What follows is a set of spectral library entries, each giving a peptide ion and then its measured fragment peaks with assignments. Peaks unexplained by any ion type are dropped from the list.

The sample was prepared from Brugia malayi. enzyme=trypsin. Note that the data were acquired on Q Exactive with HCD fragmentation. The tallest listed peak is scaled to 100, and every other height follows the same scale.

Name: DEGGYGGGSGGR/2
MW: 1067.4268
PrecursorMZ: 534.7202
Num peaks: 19
102.055 14 imm(E)
112.087 7 imm(R-NH3)
115.050 6 int GG
136.075 85 imm(Y)
158.092 19 y1-NH3
175.118 31 y1
217.081 67 a2
245.076 33 b2
272.133 10 y3-NH3
289.162 4 y3
302.097 14 b3
359.118 19 b4
376.195 4 y4
433.216 4 y5
490.237 28 y6
547.256 100 y7
710.317 21 y8
767.339 7 y9
824.362 49 y10
Confidence in the match: 99%

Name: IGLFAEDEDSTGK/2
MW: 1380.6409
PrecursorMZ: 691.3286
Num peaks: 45
102.055 7 imm(E)
120.081 100 imm(F)
129.102 21 y1-H2O
130.086 10 y1-NH3
143.118 15 a2
147.113 13 y1
171.113 35 b2
173.092 6 int AE-CO
186.124 7 y2-H2O
187.108 2 y2-NH3
191.118 14 int FA-CO
201.087 8 int AE
204.134 23 y2
217.082 8 int ED-CO
219.113 11 int FA
227.066 11 int ED-H2O
233.165 19 int LF-CO
245.077 18 int ED
261.160 9 int LF
284.197 27 b3
287.174 4 y3-H2O
305.182 17 y3
316.114 6 int AED
318.181 16 int GLF
360.104 7 int DED
389.218 11 int GLFA
392.214 21 y4
403.271 11 a4
431.265 5 b4
474.308 4 a5
502.303 3 b5
507.241 11 y5
549.733 6 y10++
606.276 4 y11++
618.272 3 y6-H2O
636.283 12 y6
682.321 4 precursor-H2O++
751.311 23 y7
862.342 7 y8-H2O
880.354 35 y8
933.383 3 y9-H2O
951.391 62 y9
1098.460 38 y10
1211.534 3 y11
1268.564 13 y12
Confidence in the match: 99%